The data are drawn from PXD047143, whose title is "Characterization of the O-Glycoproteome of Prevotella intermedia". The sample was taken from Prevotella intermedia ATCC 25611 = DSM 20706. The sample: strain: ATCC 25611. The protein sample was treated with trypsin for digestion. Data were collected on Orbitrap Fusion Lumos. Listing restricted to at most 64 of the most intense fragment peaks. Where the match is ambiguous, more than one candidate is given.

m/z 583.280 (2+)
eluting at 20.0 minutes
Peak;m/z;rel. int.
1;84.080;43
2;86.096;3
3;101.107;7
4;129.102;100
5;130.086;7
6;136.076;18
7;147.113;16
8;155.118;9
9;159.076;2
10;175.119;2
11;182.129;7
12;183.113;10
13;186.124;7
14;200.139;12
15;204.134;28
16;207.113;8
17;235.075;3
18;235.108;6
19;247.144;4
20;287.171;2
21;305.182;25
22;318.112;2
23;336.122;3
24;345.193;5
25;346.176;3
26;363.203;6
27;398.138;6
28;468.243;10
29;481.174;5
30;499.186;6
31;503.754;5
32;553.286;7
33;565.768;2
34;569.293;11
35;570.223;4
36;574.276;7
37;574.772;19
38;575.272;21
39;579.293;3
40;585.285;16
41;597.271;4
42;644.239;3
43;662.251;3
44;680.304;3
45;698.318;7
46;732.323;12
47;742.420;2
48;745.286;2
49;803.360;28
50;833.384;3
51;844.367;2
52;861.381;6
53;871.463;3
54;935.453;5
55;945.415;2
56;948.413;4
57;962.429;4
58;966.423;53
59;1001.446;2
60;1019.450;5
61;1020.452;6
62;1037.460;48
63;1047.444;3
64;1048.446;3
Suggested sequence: KAYAM[+31.9898]TYTGK - probable, 90%
Mods: dioxidation on M5; Chemical formula: C51H80N12O17S; Monoisotopic mass: 1164.5485 Da; Intensity explained: 87%; Cleavages seen: 9 of 9; Order not shown by the fragments: none
Peak identities:
y_1	147.113
y_2	204.134
y_3	305.182
y_4	468.243
y_5	569.293
y_6	732.323
y_7	803.360
y_8	966.423
y_9	1037.460
b_2	200.139
b_3	363.203
b_5	597.271
b_6	698.318
b_7	861.381
b_8	962.429
b_9	1019.450
y_1-H2O	129.102
y_1-NH3	130.086
y_2-H2O	186.124
y_3-H2O	287.171
y_8-H2O	948.413
b_2-H2O	182.129
b_2-NH3	183.113
b_3-H2O	345.193
b_3-NH3	346.176
b_6-H2O	680.304
b_9-H2O	1001.446
a_1	101.107
a_7	833.384
precursor-H2O++	574.276
precursor-NH3++	574.772
int(TG)	159.076
int(AY-CO)	207.113
int(AM[+31.9898])	235.075
int(AY)	235.108
int(AM[+31.9898]T-H2O)	318.112
int(AM[+31.9898]T)	336.122
int(YAM[+31.9898])	398.138
int(YAM[+31.9898]T)	499.186
immonium K-NH3	84.080
immonium Y	136.076
precursor-NH3++ iso1	575.272
b_9 iso1	1020.452